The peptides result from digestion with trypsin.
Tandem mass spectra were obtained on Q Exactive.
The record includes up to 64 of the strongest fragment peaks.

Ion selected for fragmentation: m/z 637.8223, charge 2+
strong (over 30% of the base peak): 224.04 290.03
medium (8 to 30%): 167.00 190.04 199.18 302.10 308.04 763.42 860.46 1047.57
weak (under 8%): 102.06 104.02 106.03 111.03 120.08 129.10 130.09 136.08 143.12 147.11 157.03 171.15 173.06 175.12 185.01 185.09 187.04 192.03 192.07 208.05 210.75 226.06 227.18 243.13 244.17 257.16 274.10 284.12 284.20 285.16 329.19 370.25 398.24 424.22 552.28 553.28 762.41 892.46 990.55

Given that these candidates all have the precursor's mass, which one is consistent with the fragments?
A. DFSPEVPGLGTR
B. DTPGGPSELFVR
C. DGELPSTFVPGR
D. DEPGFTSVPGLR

Choice C (DGELPSTFVPGR).

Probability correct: 0.99
Identified fragments: [(102.06, "imm. E"), (120.08, "imm. F"), (173.06, "b2"), (175.12, "y1"), (274.10, "a3"), (302.10, "b3"), (329.19, "y3"), (763.42, "y7"), (860.46, "y8")]